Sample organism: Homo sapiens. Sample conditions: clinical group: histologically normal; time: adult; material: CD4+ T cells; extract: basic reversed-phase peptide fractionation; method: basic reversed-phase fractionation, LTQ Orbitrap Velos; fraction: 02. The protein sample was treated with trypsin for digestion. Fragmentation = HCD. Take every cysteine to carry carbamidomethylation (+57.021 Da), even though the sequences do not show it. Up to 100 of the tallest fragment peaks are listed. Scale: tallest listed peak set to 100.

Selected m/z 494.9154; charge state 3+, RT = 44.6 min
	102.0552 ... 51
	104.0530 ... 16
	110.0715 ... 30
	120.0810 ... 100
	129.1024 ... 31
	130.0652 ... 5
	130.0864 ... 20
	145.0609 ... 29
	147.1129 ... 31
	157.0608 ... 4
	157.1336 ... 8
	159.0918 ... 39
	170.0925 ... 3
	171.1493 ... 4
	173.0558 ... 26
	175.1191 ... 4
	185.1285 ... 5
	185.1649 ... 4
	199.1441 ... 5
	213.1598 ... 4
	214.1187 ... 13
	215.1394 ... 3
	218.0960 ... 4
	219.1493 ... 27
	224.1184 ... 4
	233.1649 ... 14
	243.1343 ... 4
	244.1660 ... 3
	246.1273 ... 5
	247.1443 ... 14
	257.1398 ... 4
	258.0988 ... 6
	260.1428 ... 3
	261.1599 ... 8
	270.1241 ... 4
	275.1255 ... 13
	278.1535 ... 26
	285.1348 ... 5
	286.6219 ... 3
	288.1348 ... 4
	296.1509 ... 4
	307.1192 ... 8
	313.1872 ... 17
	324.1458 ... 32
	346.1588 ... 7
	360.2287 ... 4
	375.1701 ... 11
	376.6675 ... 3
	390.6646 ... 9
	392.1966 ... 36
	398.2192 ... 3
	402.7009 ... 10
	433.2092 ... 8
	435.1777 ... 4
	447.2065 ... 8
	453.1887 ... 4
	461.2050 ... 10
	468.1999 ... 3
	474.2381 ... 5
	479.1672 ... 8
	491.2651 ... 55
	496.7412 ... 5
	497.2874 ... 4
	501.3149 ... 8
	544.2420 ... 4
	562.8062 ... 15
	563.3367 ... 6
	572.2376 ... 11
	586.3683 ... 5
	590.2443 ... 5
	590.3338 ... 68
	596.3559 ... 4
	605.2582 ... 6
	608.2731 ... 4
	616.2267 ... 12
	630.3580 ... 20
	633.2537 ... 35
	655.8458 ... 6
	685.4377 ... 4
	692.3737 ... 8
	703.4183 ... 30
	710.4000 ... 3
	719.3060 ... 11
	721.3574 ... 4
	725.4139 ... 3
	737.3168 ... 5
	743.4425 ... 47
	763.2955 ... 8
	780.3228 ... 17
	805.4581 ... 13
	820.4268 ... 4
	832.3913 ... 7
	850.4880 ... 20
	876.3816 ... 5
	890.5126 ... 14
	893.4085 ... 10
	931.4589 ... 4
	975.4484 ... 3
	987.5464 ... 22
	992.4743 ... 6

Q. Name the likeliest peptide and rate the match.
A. (+43.01)-EWHHFLVVNMK - near certain

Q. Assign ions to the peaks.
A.
m/z 120.0810: immonium F
m/z 590.3338: y5
m/z 491.2651: y4
m/z 102.0552: immonium E
m/z 159.0918: immonium W
m/z 392.1966: y3
m/z 633.2537: b4
m/z 324.1458: WH internal
m/z 129.1024: y1-H2O
m/z 147.1129: y1
m/z 703.4183: y6
m/z 110.0715: immonium H
m/z 145.0609: a1
m/z 173.0558: b1
m/z 278.1535: y2
m/z 987.5464: y8
m/z 850.4880: y7
m/z 130.0864: y1-NH3
m/z 780.3228: b5
m/z 313.1872: VVN internal
m/z 104.0530: immonium M
m/z 562.8062: y9++
m/z 233.1649: FL-CO internal
m/z 214.1187: VN internal
m/z 275.1255: HH internal
m/z 375.1701: y3-NH3
m/z 893.4085: b6
m/z 461.2050: WHH internal
m/z 390.6646: b5++
m/z 447.2065: b6++
m/z 261.1599: FL internal
m/z 605.2582: a4
m/z 992.4743: b7
m/z 655.8458: y10++
m/z 496.7412: b7++
m/z 285.1348: HF internal
m/z 474.2381: y4-NH3
m/z 199.1441: VV internal
m/z 185.1649: LV-CO internal
m/z 608.2731: WHHF internal
m/z 497.2874: HFLV internal
m/z 171.1493: VV-CO internal
m/z 360.2287: FLV internal
m/z 296.1509: WH-CO internal
m/z 213.1598: LV internal
m/z 257.1398: HF-CO internal
m/z 260.1428: y2-H2O
m/z 468.1999: a3
m/z 398.2192: HFL internal

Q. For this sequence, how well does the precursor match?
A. The calculated value is m/z 494.9152, and the resulting error is +0.4 ppm.